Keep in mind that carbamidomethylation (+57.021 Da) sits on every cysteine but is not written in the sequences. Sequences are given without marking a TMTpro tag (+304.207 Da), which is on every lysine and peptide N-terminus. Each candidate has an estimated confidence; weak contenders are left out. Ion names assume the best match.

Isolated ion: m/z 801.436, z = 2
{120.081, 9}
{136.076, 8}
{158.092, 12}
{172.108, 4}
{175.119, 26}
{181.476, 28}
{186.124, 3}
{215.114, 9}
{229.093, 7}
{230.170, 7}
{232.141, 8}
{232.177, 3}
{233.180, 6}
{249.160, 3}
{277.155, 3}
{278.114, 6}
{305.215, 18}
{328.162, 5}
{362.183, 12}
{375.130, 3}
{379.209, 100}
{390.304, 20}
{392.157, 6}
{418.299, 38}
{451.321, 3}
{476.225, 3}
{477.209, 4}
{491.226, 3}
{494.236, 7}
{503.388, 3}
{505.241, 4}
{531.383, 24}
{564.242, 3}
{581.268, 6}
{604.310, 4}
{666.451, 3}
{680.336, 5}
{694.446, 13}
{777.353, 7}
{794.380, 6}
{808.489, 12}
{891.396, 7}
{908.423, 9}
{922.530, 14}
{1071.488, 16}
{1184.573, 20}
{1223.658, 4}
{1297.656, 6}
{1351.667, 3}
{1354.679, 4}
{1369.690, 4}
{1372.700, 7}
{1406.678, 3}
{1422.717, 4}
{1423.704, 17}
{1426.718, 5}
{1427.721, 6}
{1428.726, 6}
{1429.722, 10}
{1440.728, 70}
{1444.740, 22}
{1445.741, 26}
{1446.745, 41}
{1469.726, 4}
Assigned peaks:
175.119,y1
232.141,y2
379.209,y3
494.236,y4
581.268,y5
680.336,y6
794.380,y7
908.423,y8
1071.488,y9
1184.573,y10
418.299,b1
531.383,b2
694.446,b3
808.489,b4
922.530,b5
1223.658,b8
158.092,y1-NH3
215.114,y2-NH3
362.183,y3-NH3
476.225,y4-H2O
477.209,y4-NH3
564.242,y5-NH3
777.353,y7-NH3
891.396,y8-NH3
390.304,a1
503.388,a2
666.451,a3
229.093,int(NN)
249.160,int(LY-CO)
277.155,int(LY)
278.114,int(YN)
328.162,int(NNV)
392.157,int(YNN)
491.226,int(YNNV)
505.241,int(LYNN)
120.081,Imm-F
136.076,Imm-Y
305.215,cleaved tag
Best match: LLYNNVSN[Deamidated]FGR - 99%
PTMs: deamidation on N8
Chemical formula: C66[13C]7H113N17[15N]2O21
Precursor neutral mass: 1600.857 Da
Residues the ladder does not order: none

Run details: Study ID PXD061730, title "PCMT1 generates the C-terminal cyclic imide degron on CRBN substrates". Organisms in this study: Homo sapiens and Mus musculus. Experimental condition: run type: fraction series; material: hippocampus; tmt channels: wild type and Crbn knockout mice (4 each); fraction: 10. The peptides result from digestion with trypsin. Fragmentation: HCD; instrument: Orbitrap Eclipse.